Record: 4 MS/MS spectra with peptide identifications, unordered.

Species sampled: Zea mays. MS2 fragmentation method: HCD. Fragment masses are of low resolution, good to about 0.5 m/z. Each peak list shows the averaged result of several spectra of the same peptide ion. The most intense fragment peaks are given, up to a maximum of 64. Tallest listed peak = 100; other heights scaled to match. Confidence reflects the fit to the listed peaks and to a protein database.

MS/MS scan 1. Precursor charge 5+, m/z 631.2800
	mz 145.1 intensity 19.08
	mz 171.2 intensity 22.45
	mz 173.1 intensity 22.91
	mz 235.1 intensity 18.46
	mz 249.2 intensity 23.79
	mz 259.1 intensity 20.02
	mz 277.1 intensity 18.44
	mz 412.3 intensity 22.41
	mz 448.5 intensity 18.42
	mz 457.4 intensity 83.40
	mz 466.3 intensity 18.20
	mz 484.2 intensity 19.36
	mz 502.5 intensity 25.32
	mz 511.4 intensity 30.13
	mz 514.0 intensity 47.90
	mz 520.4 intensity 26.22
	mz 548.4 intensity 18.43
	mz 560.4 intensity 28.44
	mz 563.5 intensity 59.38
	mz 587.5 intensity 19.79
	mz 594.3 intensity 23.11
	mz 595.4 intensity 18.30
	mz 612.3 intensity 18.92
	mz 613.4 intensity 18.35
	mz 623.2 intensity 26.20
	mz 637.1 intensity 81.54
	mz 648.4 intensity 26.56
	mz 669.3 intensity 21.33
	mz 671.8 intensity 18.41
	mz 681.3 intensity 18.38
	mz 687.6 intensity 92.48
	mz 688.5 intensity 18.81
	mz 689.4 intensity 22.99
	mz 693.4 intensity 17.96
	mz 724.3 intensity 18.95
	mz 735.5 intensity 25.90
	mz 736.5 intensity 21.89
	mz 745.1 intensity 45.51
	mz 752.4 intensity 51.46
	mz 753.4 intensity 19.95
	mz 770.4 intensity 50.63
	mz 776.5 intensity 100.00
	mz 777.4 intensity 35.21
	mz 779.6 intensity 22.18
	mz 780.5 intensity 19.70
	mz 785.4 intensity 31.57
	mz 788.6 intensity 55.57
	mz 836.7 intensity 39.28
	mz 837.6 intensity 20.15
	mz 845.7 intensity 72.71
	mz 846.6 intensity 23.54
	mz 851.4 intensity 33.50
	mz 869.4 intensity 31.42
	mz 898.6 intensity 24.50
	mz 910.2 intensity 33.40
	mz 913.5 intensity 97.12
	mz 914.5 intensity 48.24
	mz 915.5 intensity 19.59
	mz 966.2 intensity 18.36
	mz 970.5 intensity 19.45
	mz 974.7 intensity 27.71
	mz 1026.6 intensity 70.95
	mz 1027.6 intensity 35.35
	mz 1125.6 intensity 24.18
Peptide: DGSSHQGTVTSM(+15.99)EEN(+0.98)SDTFVLHSEQERK (confidence 98%)
Elemental formula: C127H198N38O54S; Intensity explained: 59%; Bond coverage: 17 of 27; Residues whose order the peaks leave open: D1-G2, S3-H5, S11-N15, Q25-K28
Explained peaks:
	mz 145.1 intensity 19.08 "a2"
	mz 171.2 intensity 22.45 "unknown"
	mz 173.1 intensity 22.91 "b2"
	mz 235.1 intensity 18.46 "unknown"
	mz 249.2 intensity 23.79 "unknown"
	mz 259.1 intensity 20.02 "unknown"
	mz 277.1 intensity 18.44 "unknown"
	mz 412.3 intensity 22.41 "unknown"
	mz 448.5 intensity 18.42 "unknown"
	mz 457.4 intensity 83.40 "y7++"
	mz 466.3 intensity 18.20 "unknown"
	mz 484.2 intensity 19.36 "b5"
	mz 502.5 intensity 25.32 "unknown"
	mz 511.4 intensity 30.13 "unknown"
	mz 514.0 intensity 47.90 "y8++"
	mz 520.4 intensity 26.22 "unknown"
	mz 548.4 intensity 18.43 "unknown"
	mz 560.4 intensity 28.44 "y4"
	mz 563.5 intensity 59.38 "y9++"
	mz 587.5 intensity 19.79 "unknown"
	mz 594.3 intensity 23.11 "b6-H2O"
	mz 595.4 intensity 18.30 "unknown"
	mz 612.3 intensity 18.92 "b6"
	mz 613.4 intensity 18.35 "unknown"
	mz 623.2 intensity 26.20 "unknown"
	mz 637.1 intensity 81.54 "y10++"
	mz 648.4 intensity 26.56 "unknown"
	mz 669.3 intensity 21.33 "b7"
	mz 671.8 intensity 18.41 "unknown"
	mz 681.3 intensity 18.38 "unknown"
	mz 687.6 intensity 92.48 "y11++"
	mz 688.5 intensity 18.81 "unknown"
	mz 689.4 intensity 22.99 "y5"
	mz 693.4 intensity 17.96 "unknown"
	mz 724.3 intensity 18.95 "unknown"
	mz 735.5 intensity 25.90 "unknown"
	mz 736.5 intensity 21.89 "unknown"
	mz 745.1 intensity 45.51 "y12++"
	mz 752.4 intensity 51.46 "b8-H2O"
	mz 753.4 intensity 19.95 "b8-H2O iso1"
	mz 770.4 intensity 50.63 "b8"
	mz 776.5 intensity 100.00 "y6"
	mz 777.4 intensity 35.21 "y6 iso1"
	mz 779.6 intensity 22.18 "unknown"
	mz 780.5 intensity 19.70 "unknown"
	mz 785.4 intensity 31.57 "unknown"
	mz 788.6 intensity 55.57 "y13++"
	mz 836.7 intensity 39.28 "unknown"
	mz 837.6 intensity 20.15 "unknown"
	mz 845.7 intensity 72.71 "unknown"
	mz 846.6 intensity 23.54 "unknown"
	mz 851.4 intensity 33.50 "b9-H2O"
	mz 869.4 intensity 31.42 "b9"
	mz 898.6 intensity 24.50 "unknown"
	mz 910.2 intensity 33.40 "unknown"
	mz 913.5 intensity 97.12 "y7"
	mz 914.5 intensity 48.24 "y7 iso1"
	mz 915.5 intensity 19.59 "unknown"
	mz 966.2 intensity 18.36 "unknown"
	mz 970.5 intensity 19.45 "b10"
	mz 974.7 intensity 27.71 "unknown"
	mz 1026.6 intensity 70.95 "y8"
	mz 1027.6 intensity 35.35 "y8 iso1"
	mz 1125.6 intensity 24.18 "y9"

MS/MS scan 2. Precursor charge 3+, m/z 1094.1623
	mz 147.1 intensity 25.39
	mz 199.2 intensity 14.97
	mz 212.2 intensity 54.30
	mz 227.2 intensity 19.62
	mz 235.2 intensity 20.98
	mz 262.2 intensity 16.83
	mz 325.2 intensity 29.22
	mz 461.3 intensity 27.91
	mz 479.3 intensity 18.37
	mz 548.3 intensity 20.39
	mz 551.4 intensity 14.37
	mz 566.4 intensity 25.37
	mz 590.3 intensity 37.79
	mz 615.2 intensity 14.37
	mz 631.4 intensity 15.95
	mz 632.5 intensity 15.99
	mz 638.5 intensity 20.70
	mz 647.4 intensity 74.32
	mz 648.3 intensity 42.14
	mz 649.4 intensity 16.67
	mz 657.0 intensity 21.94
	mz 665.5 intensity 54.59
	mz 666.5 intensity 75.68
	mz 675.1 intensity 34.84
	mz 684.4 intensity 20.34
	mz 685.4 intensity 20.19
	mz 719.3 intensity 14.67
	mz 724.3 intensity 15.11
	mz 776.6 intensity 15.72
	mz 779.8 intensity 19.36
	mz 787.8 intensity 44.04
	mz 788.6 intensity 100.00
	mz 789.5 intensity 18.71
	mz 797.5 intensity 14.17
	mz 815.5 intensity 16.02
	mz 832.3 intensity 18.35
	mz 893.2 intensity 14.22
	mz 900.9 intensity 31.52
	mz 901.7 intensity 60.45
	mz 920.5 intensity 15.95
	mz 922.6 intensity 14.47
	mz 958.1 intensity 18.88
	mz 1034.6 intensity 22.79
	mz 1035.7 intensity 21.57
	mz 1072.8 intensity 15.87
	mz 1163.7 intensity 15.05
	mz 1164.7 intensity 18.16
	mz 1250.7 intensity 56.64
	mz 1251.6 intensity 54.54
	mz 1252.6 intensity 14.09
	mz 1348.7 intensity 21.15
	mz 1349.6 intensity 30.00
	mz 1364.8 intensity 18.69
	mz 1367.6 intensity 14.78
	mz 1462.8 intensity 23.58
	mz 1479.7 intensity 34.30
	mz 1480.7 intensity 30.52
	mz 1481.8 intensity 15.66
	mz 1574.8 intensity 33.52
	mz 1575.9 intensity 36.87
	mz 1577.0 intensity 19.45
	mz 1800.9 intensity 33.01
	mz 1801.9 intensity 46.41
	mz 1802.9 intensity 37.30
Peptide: DEPHSVPGSTN(+0.98)GTSIPEPNISENGSSVEAQDK (confidence 90%); DEPHSVPGSTNGTSIPEPNISEN(+0.98)GSSVEAQDK (confidence 5%)
Localization is not certain.
Elemental formula: C134H210N38O58; Intensity explained: 37%; Bond coverage: 15 of 31; Residues whose order the peaks leave open: D1-H4, P7-S14, P16-E17, P18-I20, G24-S25, S26-V27, A29-Q30
Explained peaks for the first candidate:
	mz 147.1 intensity 25.39 "y1"
	mz 199.2 intensity 14.97 "unknown"
	mz 212.2 intensity 54.30 "unknown"
	mz 227.2 intensity 19.62 "b2-H2O"
	mz 235.2 intensity 20.98 "unknown"
	mz 262.2 intensity 16.83 "y2"
	mz 325.2 intensity 29.22 "unknown"
	mz 461.3 intensity 27.91 "y4"
	mz 479.3 intensity 18.37 "b4"
	mz 548.3 intensity 20.39 "b5-H2O"
	mz 551.4 intensity 14.37 "unknown"
	mz 566.4 intensity 25.37 "b5"
	mz 590.3 intensity 37.79 "y5"
	mz 615.2 intensity 14.37 "unknown"
	mz 631.4 intensity 15.95 "unknown"
	mz 632.5 intensity 15.99 "unknown"
	mz 638.5 intensity 20.70 "unknown"
	mz 647.4 intensity 74.32 "b6-H2O"
	mz 648.3 intensity 42.14 "unknown"
	mz 649.4 intensity 16.67 "unknown"
	mz 657.0 intensity 21.94 "unknown"
	mz 665.5 intensity 54.59 "b6"
	mz 666.5 intensity 75.68 "unknown"
	mz 675.1 intensity 34.84 "unknown"
	mz 684.4 intensity 20.34 "b14++"
	mz 685.4 intensity 20.19 "unknown"
	mz 719.3 intensity 14.67 "unknown"
	mz 724.3 intensity 15.11 "unknown"
	mz 776.6 intensity 15.72 "y7"
	mz 779.8 intensity 19.36 "unknown"
	mz 787.8 intensity 44.04 "unknown"
	mz 788.6 intensity 100.00 "unknown"
	mz 789.5 intensity 18.71 "unknown"
	mz 797.5 intensity 14.17 "unknown"
	mz 815.5 intensity 16.02 "unknown"
	mz 832.3 intensity 18.35 "unknown"
	mz 893.2 intensity 14.22 "unknown"
	mz 900.9 intensity 31.52 "y17++"
	mz 901.7 intensity 60.45 "unknown"
	mz 920.5 intensity 15.95 "y9"
	mz 922.6 intensity 14.47 "unknown"
	mz 958.1 intensity 18.88 "unknown"
	mz 1034.6 intensity 22.79 "y10"
	mz 1035.7 intensity 21.57 "unknown"
	mz 1072.8 intensity 15.87 "unknown"
	mz 1163.7 intensity 15.05 "y11"
	mz 1164.7 intensity 18.16 "unknown"
	mz 1250.7 intensity 56.64 "y12"
	mz 1251.6 intensity 54.54 "y12 iso1"
	mz 1252.6 intensity 14.09 "unknown"
	mz 1348.7 intensity 21.15 "unknown"
	mz 1349.6 intensity 30.00 "unknown"
	mz 1364.8 intensity 18.69 "unknown"
	mz 1367.6 intensity 14.78 "b14"
	mz 1462.8 intensity 23.58 "unknown"
	mz 1479.7 intensity 34.30 "unknown"
	mz 1480.7 intensity 30.52 "unknown"
	mz 1481.8 intensity 15.66 "unknown"
	mz 1574.8 intensity 33.52 "y15"
	mz 1575.9 intensity 36.87 "y15 iso1"
	mz 1577.0 intensity 19.45 "unknown"
	mz 1800.9 intensity 33.01 "y17"
	mz 1801.9 intensity 46.41 "unknown"
	mz 1802.9 intensity 37.30 "unknown"

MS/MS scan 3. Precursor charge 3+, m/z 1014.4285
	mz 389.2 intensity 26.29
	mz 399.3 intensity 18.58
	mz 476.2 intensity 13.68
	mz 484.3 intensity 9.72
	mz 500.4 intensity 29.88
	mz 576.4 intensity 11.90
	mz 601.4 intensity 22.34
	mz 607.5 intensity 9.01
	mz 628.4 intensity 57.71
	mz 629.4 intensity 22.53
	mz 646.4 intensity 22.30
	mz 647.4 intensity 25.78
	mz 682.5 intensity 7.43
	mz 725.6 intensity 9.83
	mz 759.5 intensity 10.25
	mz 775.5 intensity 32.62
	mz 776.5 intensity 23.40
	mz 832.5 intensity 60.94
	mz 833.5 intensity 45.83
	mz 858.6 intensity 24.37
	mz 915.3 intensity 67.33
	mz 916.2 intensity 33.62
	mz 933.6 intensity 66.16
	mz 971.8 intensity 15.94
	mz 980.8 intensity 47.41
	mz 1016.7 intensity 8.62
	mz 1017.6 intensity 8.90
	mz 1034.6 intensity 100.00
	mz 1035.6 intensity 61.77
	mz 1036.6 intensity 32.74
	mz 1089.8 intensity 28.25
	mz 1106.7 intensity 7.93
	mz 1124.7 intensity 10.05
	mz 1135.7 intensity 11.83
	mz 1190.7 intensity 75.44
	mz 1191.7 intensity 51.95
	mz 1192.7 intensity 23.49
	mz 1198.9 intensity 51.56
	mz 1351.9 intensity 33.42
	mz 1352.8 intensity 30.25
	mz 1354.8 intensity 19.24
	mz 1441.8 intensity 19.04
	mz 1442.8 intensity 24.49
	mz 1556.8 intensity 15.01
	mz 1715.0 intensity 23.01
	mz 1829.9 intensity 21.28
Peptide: ASSDWVMSSMMN(+0.98)GTDSYGVTTGFGATSHR (confidence 90%)
Elemental formula: C126H189N35O47S3; Intensity explained: 64%; Bond coverage: 13 of 28; Residues whose order the peaks leave open: A1-V6, S9-M10, N12-Y17, G18-V19, G24-A25, S27-R29
Explained peaks:
	mz 389.2 intensity 26.29 "b7++"
	mz 399.3 intensity 18.58 "y3"
	mz 476.2 intensity 13.68 "unknown"
	mz 484.3 intensity 9.72 "unknown"
	mz 500.4 intensity 29.88 "y4"
	mz 576.4 intensity 11.90 "unknown"
	mz 601.4 intensity 22.34 "unknown"
	mz 607.5 intensity 9.01 "b11++"
	mz 628.4 intensity 57.71 "y6"
	mz 629.4 intensity 22.53 "y6 iso1"
	mz 646.4 intensity 22.30 "b6"
	mz 647.4 intensity 25.78 "unknown"
	mz 682.5 intensity 7.43 "unknown"
	mz 725.6 intensity 9.83 "unknown"
	mz 759.5 intensity 10.25 "b7-H2O"
	mz 775.5 intensity 32.62 "y7"
	mz 776.5 intensity 23.40 "unknown"
	mz 832.5 intensity 60.94 "y8"
	mz 833.5 intensity 45.83 "unknown"
	mz 858.6 intensity 24.37 "unknown"
	mz 915.3 intensity 67.33 "y18++"
	mz 916.2 intensity 33.62 "unknown"
	mz 933.6 intensity 66.16 "y9"
	mz 971.8 intensity 15.94 "y19-H2O++"
	mz 980.8 intensity 47.41 "y19++"
	mz 1016.7 intensity 8.62 "y10-H2O"
	mz 1017.6 intensity 8.90 "y10-NH3"
	mz 1034.6 intensity 100.00 "y10"
	mz 1035.6 intensity 61.77 "y10 iso1"
	mz 1036.6 intensity 32.74 "unknown"
	mz 1089.8 intensity 28.25 "y21++"
	mz 1106.7 intensity 7.93 "unknown"
	mz 1124.7 intensity 10.05 "unknown"
	mz 1135.7 intensity 11.83 "unknown"
	mz 1190.7 intensity 75.44 "y12"
	mz 1191.7 intensity 51.95 "y12 iso1"
	mz 1192.7 intensity 23.49 "unknown"
	mz 1198.9 intensity 51.56 "y23++"
	mz 1351.9 intensity 33.42 "unknown"
	mz 1352.8 intensity 30.25 "unknown"
	mz 1354.8 intensity 19.24 "unknown"
	mz 1441.8 intensity 19.04 "unknown"
	mz 1442.8 intensity 24.49 "unknown"
	mz 1556.8 intensity 15.01 "unknown"
	mz 1715.0 intensity 23.01 "unknown"
	mz 1829.9 intensity 21.28 "unknown"

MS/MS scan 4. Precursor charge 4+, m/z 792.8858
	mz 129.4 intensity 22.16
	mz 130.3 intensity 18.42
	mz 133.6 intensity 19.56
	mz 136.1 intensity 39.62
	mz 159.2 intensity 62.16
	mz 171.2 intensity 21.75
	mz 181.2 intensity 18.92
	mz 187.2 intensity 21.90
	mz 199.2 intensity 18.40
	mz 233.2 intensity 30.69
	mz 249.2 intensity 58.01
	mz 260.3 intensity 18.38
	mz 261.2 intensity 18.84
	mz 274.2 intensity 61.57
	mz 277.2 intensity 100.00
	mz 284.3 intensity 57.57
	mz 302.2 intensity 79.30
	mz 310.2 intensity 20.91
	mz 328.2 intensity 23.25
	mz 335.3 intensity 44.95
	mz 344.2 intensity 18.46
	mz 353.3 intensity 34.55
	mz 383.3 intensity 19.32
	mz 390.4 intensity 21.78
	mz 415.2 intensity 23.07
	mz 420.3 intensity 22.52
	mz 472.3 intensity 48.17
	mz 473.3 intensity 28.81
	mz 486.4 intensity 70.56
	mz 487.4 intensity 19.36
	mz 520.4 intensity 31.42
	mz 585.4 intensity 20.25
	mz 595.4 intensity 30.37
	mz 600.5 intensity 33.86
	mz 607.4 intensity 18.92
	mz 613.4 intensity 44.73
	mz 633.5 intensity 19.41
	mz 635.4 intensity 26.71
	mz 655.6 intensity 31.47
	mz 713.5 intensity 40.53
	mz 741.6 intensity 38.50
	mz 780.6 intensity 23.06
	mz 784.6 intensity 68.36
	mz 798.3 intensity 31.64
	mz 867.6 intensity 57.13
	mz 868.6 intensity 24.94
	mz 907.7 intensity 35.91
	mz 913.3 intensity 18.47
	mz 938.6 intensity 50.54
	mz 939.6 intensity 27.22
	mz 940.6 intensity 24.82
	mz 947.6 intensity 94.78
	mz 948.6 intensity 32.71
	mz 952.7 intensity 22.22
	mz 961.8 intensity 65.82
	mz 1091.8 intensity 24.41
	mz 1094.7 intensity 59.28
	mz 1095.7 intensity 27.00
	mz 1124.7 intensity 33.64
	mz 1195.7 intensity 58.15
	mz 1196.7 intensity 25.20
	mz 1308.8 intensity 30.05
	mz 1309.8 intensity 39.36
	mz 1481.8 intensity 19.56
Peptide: DWLGYPGPTPYPTEIGN(+0.98)GQWASFLHVHK (confidence 95%)
Elemental formula: C150H206N36O41; Intensity explained: 43%; Bond coverage: 18 of 27; Residues whose order the peaks leave open: D1-W2, P6-T9, P10-Y11, T13-E14, G16-N17, G18-Q19, H27-K28
Explained peaks:
	mz 129.4 intensity 22.16 "unknown"
	mz 130.3 intensity 18.42 "unknown"
	mz 133.6 intensity 19.56 "unknown"
	mz 136.1 intensity 39.62 "immonium Y"
	mz 159.2 intensity 62.16 "immonium W"
	mz 171.2 intensity 21.75 "unknown"
	mz 181.2 intensity 18.92 "unknown"
	mz 187.2 intensity 21.90 "unknown"
	mz 199.2 intensity 18.40 "unknown"
	mz 233.2 intensity 30.69 "unknown"
	mz 249.2 intensity 58.01 "unknown"
	mz 260.3 intensity 18.38 "unknown"
	mz 261.2 intensity 18.84 "unknown"
	mz 274.2 intensity 61.57 "a2"
	mz 277.2 intensity 100.00 "unknown"
	mz 284.3 intensity 57.57 "y2"
	mz 302.2 intensity 79.30 "b2"
	mz 310.2 intensity 20.91 "unknown"
	mz 328.2 intensity 23.25 "unknown"
	mz 335.3 intensity 44.95 "unknown"
	mz 344.2 intensity 18.46 "unknown"
	mz 353.3 intensity 34.55 "unknown"
	mz 383.3 intensity 19.32 "y3"
	mz 390.4 intensity 21.78 "unknown"
	mz 415.2 intensity 23.07 "b3"
	mz 420.3 intensity 22.52 "unknown"
	mz 472.3 intensity 48.17 "b4"
	mz 473.3 intensity 28.81 "unknown"
	mz 486.4 intensity 70.56 "unknown"
	mz 487.4 intensity 19.36 "unknown"
	mz 520.4 intensity 31.42 "y4"
	mz 585.4 intensity 20.25 "unknown"
	mz 595.4 intensity 30.37 "unknown"
	mz 600.5 intensity 33.86 "unknown"
	mz 607.4 intensity 18.92 "a5"
	mz 613.4 intensity 44.73 "unknown"
	mz 633.5 intensity 19.41 "y5"
	mz 635.4 intensity 26.71 "b5"
	mz 655.6 intensity 31.47 "y11++"
	mz 713.5 intensity 40.53 "unknown"
	mz 741.6 intensity 38.50 "y13++"
	mz 780.6 intensity 23.06 "y6"
	mz 784.6 intensity 68.36 "unknown"
	mz 798.3 intensity 31.64 "y14++"
	mz 867.6 intensity 57.13 "y7"
	mz 868.6 intensity 24.94 "y7 iso1"
	mz 907.7 intensity 35.91 "unknown"
	mz 913.3 intensity 18.47 "y16++"
	mz 938.6 intensity 50.54 "y8"
	mz 939.6 intensity 27.22 "y8 iso1"
	mz 940.6 intensity 24.82 "unknown"
	mz 947.6 intensity 94.78 "unknown"
	mz 948.6 intensity 32.71 "unknown"
	mz 952.7 intensity 22.22 "y17-H2O++"
	mz 961.8 intensity 65.82 "y17++"
	mz 1091.8 intensity 24.41 "y19++"
	mz 1094.7 intensity 59.28 "unknown"
	mz 1095.7 intensity 27.00 "unknown"
	mz 1124.7 intensity 33.64 "y9"
	mz 1195.7 intensity 58.15 "unknown"
	mz 1196.7 intensity 25.20 "unknown"
	mz 1308.8 intensity 30.05 "unknown"
	mz 1309.8 intensity 39.36 "y11"
	mz 1481.8 intensity 19.56 "y13"